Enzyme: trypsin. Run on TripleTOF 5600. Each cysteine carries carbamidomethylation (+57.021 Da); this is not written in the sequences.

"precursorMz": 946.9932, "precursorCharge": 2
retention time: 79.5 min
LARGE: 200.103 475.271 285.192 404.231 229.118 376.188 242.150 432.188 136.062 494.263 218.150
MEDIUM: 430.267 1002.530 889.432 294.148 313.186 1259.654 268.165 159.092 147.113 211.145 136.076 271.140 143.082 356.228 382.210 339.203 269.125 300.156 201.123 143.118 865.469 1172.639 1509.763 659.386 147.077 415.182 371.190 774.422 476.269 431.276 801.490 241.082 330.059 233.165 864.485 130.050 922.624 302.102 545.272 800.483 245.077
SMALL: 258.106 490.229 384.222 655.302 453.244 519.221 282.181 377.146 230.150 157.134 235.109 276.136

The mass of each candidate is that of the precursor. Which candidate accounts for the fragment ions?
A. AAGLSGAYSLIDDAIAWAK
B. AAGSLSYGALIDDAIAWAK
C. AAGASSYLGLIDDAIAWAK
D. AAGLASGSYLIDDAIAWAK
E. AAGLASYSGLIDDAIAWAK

AAGLASYSGLIDDAIAWAK, choice E. Matches (b and y ions) = 11 for A, 10 for B, 12 for C, 13 for D and 15 for E.

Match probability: 0.99
Fragment matches: 147.113: y1, 218.150: y2, 404.231: y3, 475.271: y4, 659.386: y6, 774.422: y7, 889.432: y8, 1002.530: y9, 1172.639: y11, 1259.654: y12, 1509.763: y14, 143.082: b2, 200.103: b3, 313.186: b4, 384.222: b5, 201.123: y2-17, 453.244: b6-18, 285.192: a4, 356.228: a5, 229.118: internal ID, 242.150: internal AGL, 300.156: internal DAI, 371.190: internal DAIA, 415.182: internal IDDA, 136.076: Y immonium, 159.092: W immonium